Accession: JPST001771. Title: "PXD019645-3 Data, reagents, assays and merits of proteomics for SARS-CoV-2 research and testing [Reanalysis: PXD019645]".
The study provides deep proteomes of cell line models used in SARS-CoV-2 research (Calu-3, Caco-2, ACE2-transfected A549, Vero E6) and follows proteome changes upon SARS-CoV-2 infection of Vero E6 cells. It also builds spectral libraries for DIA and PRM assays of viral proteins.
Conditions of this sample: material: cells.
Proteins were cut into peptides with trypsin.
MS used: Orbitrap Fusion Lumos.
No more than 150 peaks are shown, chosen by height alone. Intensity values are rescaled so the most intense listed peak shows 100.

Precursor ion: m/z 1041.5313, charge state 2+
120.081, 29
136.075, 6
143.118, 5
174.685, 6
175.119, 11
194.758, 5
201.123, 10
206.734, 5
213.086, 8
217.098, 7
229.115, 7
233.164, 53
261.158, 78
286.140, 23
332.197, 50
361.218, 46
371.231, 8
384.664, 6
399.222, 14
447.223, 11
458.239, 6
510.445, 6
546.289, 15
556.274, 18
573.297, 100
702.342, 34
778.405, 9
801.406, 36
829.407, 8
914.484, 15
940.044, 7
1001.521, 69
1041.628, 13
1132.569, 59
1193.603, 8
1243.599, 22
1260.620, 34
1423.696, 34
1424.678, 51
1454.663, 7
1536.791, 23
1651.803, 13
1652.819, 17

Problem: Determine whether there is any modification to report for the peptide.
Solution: No.

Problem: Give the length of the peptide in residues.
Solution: 18 residues long.

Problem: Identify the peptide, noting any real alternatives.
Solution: FLAVDIYQMSLVEPDVSR, 99%

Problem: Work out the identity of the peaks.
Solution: 175.119 -> y1+; 361.218 -> y3+; 573.297 -> y5+; 702.342 -> y6+; 801.406 -> y7+; 914.484 -> y8+; 1001.521 -> y9+; 1132.569 -> y10+; 1260.620 -> y11+; 1423.696 -> y12+; 1536.791 -> y13+; 1651.803 -> y14+; 261.158 -> b2+; 332.197 -> b3+; 546.289 -> b5+; 458.239 -> y4-H2O+; 556.274 -> y5-NH3+; 1243.599 -> y11-NH3+; 233.164 -> a2+; 201.123 -> int(SL); 213.086 -> int(PD); 229.115 -> int(DI); 286.140 -> int(AVD); 399.222 -> int(LAVD); 120.081 -> imm(F); 136.075 -> imm(Y); 1652.819 -> y14+ isotope

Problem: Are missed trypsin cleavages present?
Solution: None were missed.